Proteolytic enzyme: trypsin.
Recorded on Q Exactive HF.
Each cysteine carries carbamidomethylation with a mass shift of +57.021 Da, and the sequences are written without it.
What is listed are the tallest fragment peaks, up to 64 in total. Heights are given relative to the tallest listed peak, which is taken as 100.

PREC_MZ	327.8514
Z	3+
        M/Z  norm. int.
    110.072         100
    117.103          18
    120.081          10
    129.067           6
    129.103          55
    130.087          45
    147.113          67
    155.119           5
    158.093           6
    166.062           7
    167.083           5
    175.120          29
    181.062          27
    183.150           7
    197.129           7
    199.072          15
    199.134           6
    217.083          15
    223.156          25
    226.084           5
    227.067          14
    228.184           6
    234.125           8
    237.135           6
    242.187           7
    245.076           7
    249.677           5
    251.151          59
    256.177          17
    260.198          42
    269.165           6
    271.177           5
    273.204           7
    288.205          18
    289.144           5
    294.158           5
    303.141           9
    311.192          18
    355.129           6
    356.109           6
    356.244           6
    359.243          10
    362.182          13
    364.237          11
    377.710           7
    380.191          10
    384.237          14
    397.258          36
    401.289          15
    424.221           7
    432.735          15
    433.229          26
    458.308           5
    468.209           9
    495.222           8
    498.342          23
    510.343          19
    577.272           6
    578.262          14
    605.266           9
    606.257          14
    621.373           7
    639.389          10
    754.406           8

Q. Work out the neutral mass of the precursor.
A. Subtract 1.00728 from the m/z and multiply the result by 3: 980.532 Da.

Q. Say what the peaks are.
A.
147.113: y1
260.198: y2
397.258: y3
199.134: y3^2
510.343: y4
639.389: y5
754.406: y6
377.710: y6^2
129.103: y1-H2O
130.087: y1-NH3
242.187: y2-H2O
621.373: y5-H2O
311.192: y5-H2O^2
432.735: y7-H2O^2
433.229: y7-NH3^2
364.237: int. LHL
495.222: int. DELH
110.072: imm. H

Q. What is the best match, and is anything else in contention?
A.
1. VQDELHLK (confidence 99%)

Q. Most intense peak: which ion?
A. The peak at m/z 110.072 is imm. H: the immonium ion of histidine.

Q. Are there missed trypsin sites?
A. None were missed.